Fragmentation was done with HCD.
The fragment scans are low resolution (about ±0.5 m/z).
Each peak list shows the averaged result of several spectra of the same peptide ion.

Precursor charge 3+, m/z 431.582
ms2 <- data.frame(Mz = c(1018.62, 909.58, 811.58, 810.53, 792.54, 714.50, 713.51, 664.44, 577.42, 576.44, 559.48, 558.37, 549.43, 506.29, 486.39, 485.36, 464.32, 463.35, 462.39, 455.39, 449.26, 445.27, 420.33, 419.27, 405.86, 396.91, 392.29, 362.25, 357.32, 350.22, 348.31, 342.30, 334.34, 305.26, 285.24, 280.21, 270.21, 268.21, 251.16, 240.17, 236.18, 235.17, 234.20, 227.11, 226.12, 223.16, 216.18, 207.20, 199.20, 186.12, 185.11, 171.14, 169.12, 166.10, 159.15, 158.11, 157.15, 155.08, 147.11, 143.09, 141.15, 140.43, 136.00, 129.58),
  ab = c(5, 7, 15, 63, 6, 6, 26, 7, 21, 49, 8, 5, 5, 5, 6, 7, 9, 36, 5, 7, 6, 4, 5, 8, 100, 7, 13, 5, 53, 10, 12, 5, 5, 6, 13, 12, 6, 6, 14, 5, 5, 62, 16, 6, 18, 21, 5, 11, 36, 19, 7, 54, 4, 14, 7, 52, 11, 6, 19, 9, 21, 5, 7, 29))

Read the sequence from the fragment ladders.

Precursor at m/z 431.582 and 3+, hence neutral mass 1291.724 Da.

y-ion series, C-terminus onward, starting at 19.018 (water plus a proton):
y1 147.11: +128.09 = K/Q
y2 234.20: +87.09 = S
y3 305.26: +71.06 = A
y4 392.29: +87.03 = S
y5 463.35: +71.06 = A
y6 576.44: +113.09 = L/I
y7 713.51: +137.07 = H
y8 810.53: +97.02 = P
y9 909.58: +99.05 = V
Gap between the last y ion and the whole peptide (MH+): 383.15 = a stretch that the mass alone does not identify

b series | from N-terminus | start H+ (1.007):
b2 186.12: +185.11 = a gap consistent with A + N, or G + K/Q
b3 285.24: +99.12 = V

Across the two ladders, b 285.24 to the complement of y 909.58: 98.92 = V

Reading, N- to C-terminus: {185.11}VVVPHLASAS(K/Q) (unresolved stretches are given as masses). Each L may be isoleucine.

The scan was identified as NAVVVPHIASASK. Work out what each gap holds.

185.11 = NA (calculated 185.080)
Calculated mass 1291.725 Da; observed 1291.724 Da.

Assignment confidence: secure
Annotated peaks: [(147.11, "y1"), (158.11, "a2"), (169.12, "b2-NH3"), (186.12, "b2"), (216.18, "y2-H2O"), (234.20, "y2"), (268.21, "b3-NH3"), (285.24, "b3"), (305.26, "y3"), (348.31, "y7-H2O^2"), (350.22, "b7-H2O^2"), (357.32, "y7^2"), (392.29, "y4"), (405.86, "y8^2"), (445.27, "y5-H2O"), (463.35, "y5"), (464.32, "y5+i"), (558.37, "y6-H2O"), (576.44, "y6"), (577.42, "y6+i"), (713.51, "y7"), (714.50, "y7+i"), (792.54, "y8-H2O"), (810.53, "y8"), (811.58, "y8+i"), (909.58, "y9")]